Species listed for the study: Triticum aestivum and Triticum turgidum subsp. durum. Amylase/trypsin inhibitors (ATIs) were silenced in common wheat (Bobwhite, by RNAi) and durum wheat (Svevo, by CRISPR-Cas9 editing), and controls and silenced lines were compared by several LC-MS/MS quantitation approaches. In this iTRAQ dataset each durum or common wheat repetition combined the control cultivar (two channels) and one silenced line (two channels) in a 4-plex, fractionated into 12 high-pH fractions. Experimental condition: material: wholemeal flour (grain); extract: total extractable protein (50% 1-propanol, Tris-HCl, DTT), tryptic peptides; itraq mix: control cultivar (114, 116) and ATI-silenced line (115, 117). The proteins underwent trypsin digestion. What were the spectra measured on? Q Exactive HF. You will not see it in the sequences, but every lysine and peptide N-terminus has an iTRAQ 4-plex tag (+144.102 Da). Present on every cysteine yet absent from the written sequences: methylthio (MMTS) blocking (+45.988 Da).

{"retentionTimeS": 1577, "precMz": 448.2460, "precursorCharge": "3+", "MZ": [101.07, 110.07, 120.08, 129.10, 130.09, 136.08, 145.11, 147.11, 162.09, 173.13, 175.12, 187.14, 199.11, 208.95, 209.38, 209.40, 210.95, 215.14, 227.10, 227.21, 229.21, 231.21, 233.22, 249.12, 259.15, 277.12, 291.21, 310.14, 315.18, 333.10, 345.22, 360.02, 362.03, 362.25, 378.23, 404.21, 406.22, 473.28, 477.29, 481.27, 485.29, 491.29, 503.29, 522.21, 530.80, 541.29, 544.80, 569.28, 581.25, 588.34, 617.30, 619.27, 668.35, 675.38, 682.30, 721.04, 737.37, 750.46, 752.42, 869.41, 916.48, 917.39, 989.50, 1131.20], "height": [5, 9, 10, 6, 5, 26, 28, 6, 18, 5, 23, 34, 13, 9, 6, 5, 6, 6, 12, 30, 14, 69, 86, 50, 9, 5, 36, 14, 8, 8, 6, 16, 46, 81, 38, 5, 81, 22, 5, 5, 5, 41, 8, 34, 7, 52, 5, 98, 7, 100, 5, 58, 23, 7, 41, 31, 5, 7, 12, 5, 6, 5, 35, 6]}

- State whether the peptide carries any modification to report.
  No, there is none to report.

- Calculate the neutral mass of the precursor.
  Result 1341.716 Da; calc: (m/z − 1.00728) × 3.

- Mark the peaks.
  120.08 → F immonium
136.08 → Y immonium
145.11 → intact tag
259.15 → b2
291.21 → y1
345.22 → y2-NH3
362.25 → y2
378.23 → a3
406.22 → b3
473.28 → y3-H2O
491.29 → y3
541.29 → a4
569.28 → b4
588.34 → y4
668.35 → b5
675.38 → y5
737.37 → b6-H2O

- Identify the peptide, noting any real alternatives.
  GGFYVSPEAK
Probability: 99%